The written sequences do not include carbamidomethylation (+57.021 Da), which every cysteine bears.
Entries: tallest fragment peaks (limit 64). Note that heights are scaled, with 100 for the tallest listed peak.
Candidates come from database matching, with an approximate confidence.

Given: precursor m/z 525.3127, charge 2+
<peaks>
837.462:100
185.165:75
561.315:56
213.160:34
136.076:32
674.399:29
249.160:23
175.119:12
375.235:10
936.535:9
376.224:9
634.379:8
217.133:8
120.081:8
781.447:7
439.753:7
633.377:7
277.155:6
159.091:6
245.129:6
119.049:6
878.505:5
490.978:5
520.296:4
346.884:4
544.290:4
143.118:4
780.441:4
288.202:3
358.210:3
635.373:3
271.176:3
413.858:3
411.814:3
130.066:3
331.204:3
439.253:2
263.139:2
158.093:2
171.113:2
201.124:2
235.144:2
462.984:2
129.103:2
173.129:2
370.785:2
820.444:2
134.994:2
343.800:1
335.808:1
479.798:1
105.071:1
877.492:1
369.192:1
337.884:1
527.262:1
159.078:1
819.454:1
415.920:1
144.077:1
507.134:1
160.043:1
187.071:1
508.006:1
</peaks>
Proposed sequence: LVYIWSLR (firm)
Elemental formula: C52H80N12O11 | Calculated mass: 1048.6070 Da | Explained intensity: 77% | Backbone bonds with an ion: 7 of 7 | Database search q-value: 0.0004 | Taxon: Burkholderia thailandensis | Precursor neutral mass: 1048.611 Da
Fragment matches:
mz,ion
136.076,imm(Y)
158.093,y1-NH3
159.091,imm(W)
173.129,SL-CO internal
175.119,y1
185.165,a2
201.124,SL internal
213.160,b2
235.144,VY-CO internal
249.160,YI-CO internal
263.139,VY internal
271.176,y2-NH3
277.155,YI internal
288.202,y2
358.210,b3-H2O
375.235,y3
376.224,b3
544.290,y4-NH3
561.315,y4
674.399,y5
819.454,y6-H2O
837.462,y6
936.535,y7

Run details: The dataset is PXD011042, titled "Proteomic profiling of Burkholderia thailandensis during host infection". The study covers Homo sapiens and Burkholderia thailandensis. The study applies BONCAT labelling (azidonorleucine incorporated through an engineered methionyl-tRNA synthetase, then biotin click chemistry and streptavidin enrichment) to Burkholderia thailandensis. It profiles the bacterial proteome during infection of A549 human lung epithelial cells and compares it with bacterial monoculture in LB. Input lysates and enriched eluates were analysed, with three biological replicates per condition for the quantitative comparison. Protein cleavage by trypsin. Instrument = Q Exactive.